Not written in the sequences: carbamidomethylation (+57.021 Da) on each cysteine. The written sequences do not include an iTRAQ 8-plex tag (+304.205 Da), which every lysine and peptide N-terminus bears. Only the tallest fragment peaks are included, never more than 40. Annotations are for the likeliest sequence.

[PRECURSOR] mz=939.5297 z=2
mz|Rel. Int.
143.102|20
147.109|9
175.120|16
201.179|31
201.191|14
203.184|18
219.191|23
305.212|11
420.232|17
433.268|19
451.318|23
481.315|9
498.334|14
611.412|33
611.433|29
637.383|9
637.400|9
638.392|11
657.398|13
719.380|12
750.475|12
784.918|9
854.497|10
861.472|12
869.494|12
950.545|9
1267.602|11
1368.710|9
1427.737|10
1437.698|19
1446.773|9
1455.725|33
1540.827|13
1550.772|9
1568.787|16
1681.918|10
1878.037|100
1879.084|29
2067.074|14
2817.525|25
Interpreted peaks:
- y1 +R, 175.120
- y4 +PLL, 498.334
- y5 +I, 611.433
- y8 +GAD, 854.497
- b1 +Q, 433.268
- b5, 861.472
- b9, 1267.602
- y4-NH3, 481.315
- y13-H2O, 1427.737
- p, 1878.037
- tag ion, 305.212
Peptide: QSNNIYGADIPLLR, probability 90%
Chemical formula: C76[13C]7H136N23[15N]O25
Theoretical neutral mass: 1877.0314 Da
Mass error: +7.2 ppm
Backbone bonds with an ion: 6 of 13
Measured neutral mass: 1877.045 Da

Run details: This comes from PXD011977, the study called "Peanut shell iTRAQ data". Organism of origin: Arachis hypogaea. Conditions of this sample: run type: fraction series; material: shell; extract: high-pH reversed-phase peptide fraction; itraq channels: mixed treatment conditions. Protein digestion was performed with trypsin. Acquired on TripleTOF 5600.